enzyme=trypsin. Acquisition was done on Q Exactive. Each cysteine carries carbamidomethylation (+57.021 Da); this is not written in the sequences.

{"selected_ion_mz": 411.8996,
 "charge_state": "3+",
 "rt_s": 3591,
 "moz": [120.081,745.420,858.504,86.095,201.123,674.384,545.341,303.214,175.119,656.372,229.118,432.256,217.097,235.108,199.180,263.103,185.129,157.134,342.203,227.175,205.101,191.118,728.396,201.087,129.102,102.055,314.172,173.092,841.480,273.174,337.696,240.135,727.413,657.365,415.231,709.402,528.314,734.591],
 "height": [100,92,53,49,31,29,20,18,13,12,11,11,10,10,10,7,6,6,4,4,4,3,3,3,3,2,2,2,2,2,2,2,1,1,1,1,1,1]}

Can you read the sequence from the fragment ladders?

The precursor ion at m/z 411.8996 carries charge 3+, so its neutral mass is 1232.677 Da.

y series (read from the C-terminus; start 19.018, water plus a proton):
y1 175.119: +156.101 = R
y2 303.214: +128.095 = K
y3 432.256: +129.042 = E
y4 545.341: +113.085 = L/I
y5 674.384: +129.043 = E
y6 745.420: +71.036 = A
y7 858.504: +113.084 = L/I
MH+ exceeds the last y ion by 375.18, corresponding to a gap of unknown composition

Partial sequence: <375.18>LAELEKR. Leu and Ile weigh the same, so both are written L.

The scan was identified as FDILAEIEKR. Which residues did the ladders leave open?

375.18 = FDI (calculated 375.179)
Whole peptide: calculated 1232.676 Da, measured 1232.677.

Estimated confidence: very high
Fragment matches: 86.095 -> L/I immonium | 102.055 -> E immonium | 120.081 -> F immonium | 157.134 -> internal LA-CO | 173.092 -> internal AE-CO | 175.119 -> y1 | 185.129 -> internal LA | 199.180 -> internal IL-CO | 201.087 -> internal AE | 201.123 -> internal DI-CO | 227.175 -> internal IL | 229.118 -> internal DI | 235.108 -> a2 | 263.103 -> b2 | 273.174 -> y4²⁺ | 303.214 -> y2 | 314.172 -> internal LAE | 337.696 -> y5²⁺ | 342.203 -> internal DIL | 415.231 -> y3-NH3 | 432.256 -> y3 | 528.314 -> y4-NH3 | 545.341 -> y4 | 656.372 -> y5-H2O | 674.384 -> y5 | 727.413 -> y6-H2O | 728.396 -> y6-NH3 | 745.420 -> y6 | 841.480 -> y7-NH3 | 858.504 -> y7